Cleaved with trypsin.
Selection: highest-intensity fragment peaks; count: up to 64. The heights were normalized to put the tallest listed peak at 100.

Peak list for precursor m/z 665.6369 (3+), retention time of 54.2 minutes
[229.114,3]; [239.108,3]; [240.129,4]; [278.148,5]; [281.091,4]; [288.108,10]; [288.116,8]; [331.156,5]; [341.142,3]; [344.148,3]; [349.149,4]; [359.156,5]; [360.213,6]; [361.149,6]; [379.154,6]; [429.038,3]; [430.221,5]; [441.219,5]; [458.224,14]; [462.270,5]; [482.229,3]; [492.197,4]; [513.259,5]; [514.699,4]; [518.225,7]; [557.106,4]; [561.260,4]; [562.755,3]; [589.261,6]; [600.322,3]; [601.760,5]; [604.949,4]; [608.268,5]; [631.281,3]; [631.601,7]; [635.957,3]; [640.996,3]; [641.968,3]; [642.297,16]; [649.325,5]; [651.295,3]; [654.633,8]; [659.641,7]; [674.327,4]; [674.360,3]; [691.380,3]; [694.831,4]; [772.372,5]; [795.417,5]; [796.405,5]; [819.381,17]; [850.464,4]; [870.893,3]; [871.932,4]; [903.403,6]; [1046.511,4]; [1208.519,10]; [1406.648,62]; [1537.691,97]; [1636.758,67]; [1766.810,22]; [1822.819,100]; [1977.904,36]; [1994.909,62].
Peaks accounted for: 278.148 [y2+], 462.270 [y4+], 795.417 [y7+], 1046.511 [y9+], 1406.648 [y12+], 1537.691 [y13+], 1636.758 [y14+], 1822.819 [y16+], 359.156 [b4+], 458.224 [b5+], 589.261 [b6+], 694.831 [y12-H2O++], 903.403 [y16-NH3++], 341.142 [b4-H2O+], 659.641 [precursor-H2O+++], 1994.909 [precursor+], 288.116 [int. TGE]
Sequence: ATGEVMSIC[Carbamidomethyl]HNFEGALMK, probability 90%
Modified residues: carbamidomethylation on C9 | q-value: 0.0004 | Observed mass: 1993.889 Da | Stretches of unproven order: A1-T2, G3-E4, S7-C9, H10-N11, F12-G14, A15-L16, M17-K18